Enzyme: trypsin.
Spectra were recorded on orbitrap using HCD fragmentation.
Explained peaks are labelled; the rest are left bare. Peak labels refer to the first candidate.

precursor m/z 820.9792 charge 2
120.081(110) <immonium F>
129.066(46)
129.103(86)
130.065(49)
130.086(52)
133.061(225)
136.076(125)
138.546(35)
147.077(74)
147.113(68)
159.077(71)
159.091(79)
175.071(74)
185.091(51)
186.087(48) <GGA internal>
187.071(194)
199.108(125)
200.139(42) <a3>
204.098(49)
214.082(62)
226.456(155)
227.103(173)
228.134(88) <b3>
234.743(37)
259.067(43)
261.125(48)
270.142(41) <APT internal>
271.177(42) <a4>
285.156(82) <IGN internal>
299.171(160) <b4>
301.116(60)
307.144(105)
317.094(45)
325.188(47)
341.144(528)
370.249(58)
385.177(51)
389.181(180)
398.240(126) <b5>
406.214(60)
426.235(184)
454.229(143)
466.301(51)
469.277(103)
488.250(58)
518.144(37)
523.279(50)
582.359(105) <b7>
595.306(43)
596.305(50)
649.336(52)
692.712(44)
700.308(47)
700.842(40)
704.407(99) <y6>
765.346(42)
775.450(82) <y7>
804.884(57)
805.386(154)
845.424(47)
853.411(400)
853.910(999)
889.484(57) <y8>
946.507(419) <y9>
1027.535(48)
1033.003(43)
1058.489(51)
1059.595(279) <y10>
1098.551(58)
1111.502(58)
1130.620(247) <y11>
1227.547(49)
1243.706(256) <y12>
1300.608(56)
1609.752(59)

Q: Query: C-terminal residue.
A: That is arginine (R).

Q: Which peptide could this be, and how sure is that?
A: LGGAVLAIGNAPTALFR
Confidence in the match: near certain, 99%

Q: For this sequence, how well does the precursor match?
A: The m/z should be 820.9778 in theory, so the error is +1.7 ppm.